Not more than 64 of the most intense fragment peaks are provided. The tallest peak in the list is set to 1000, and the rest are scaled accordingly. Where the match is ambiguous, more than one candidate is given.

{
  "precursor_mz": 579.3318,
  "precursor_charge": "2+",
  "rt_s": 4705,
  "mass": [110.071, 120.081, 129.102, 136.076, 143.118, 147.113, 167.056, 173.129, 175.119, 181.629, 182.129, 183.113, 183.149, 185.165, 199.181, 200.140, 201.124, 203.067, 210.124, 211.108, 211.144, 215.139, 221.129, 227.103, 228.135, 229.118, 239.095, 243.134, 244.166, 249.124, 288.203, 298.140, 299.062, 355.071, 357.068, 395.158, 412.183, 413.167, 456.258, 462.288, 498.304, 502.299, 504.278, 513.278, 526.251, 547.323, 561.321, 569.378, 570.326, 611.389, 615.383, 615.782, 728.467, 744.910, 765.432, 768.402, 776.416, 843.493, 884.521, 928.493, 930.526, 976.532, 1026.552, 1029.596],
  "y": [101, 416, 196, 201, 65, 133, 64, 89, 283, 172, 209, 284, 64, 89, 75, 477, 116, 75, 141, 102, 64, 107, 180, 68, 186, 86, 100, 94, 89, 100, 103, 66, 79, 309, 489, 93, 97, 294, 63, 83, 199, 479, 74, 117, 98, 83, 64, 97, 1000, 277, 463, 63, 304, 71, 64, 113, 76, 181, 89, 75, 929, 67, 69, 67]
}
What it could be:
#1 QVSDLIS(fo)VLR (strong)
Theoretical neutral mass: 1156.6452 Da
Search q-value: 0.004
Protein's organism: Cricetulus griseus
Observed mass: 1156.649 Da
Order taken from the database: S7-V8
Ion assignments: 175.119: y1 | 200.140: a2 | 201.124: DL-CO internal | 203.067: SD internal | 210.124: b2-H2O | 211.108: b2-NH3 | 228.135: b2 | 229.118: DL internal | 288.203: y2 | 298.140: b3-NH3 | 412.183: b4-H2O | 413.167: b4-NH3 | 502.299: y4 | 526.251: b5-NH3 | 570.326: parent-H2O++ | 615.383: y5 | 728.467: y6 | 843.493: y7 | 930.526: y8 | 1029.596: y9

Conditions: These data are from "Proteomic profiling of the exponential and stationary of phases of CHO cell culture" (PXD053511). Derived from Cricetulus griseus. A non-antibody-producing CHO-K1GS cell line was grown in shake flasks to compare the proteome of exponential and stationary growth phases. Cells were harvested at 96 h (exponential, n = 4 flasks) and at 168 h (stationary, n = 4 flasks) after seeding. Conditions of this sample: strain: CHO-K1GS (non-antibody producing); material: cell pellet; medium: CD FortiCHO with 4 mM L-glutamine; treatment: cycloheximide before harvest; dose: 100 µg/ml for 5 min; time: 96 h (exponential phase). The proteins had been digested by trypsin. Peptides were fragmented with HCD and the spectra were recorded on Orbitrap Eclipse.